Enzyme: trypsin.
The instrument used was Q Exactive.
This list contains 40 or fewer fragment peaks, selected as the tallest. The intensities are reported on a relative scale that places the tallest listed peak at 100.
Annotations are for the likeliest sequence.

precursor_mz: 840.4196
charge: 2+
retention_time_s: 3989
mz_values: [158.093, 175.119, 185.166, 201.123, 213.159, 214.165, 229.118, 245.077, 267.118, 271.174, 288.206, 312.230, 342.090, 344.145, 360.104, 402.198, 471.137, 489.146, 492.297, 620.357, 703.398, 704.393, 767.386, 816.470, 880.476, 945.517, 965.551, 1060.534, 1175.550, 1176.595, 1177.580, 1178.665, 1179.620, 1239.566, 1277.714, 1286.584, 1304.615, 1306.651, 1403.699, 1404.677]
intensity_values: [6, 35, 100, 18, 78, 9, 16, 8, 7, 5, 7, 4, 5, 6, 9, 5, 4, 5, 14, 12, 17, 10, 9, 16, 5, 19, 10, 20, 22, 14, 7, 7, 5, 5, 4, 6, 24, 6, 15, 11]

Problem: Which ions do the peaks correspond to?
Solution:
175.119: y1
288.206: y2
492.297: y4
620.357: y5
767.386: y6
880.476: y7
1239.566: y10
213.159: b2
312.230: b3
158.093: y1-17
271.174: y2-17
703.398: y6-64
945.517: y8-64
1304.615: y11-64
185.166: a2
201.123: VE-28 internal
229.118: VE internal
245.077: ED internal
344.145: VED internal
360.104: EDD internal
489.146: EDDE internal

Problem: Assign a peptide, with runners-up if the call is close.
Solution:
1. VLVEDDEIM[Oxidation]QGFIR (confident, 99%)

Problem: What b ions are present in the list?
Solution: b2 and b3.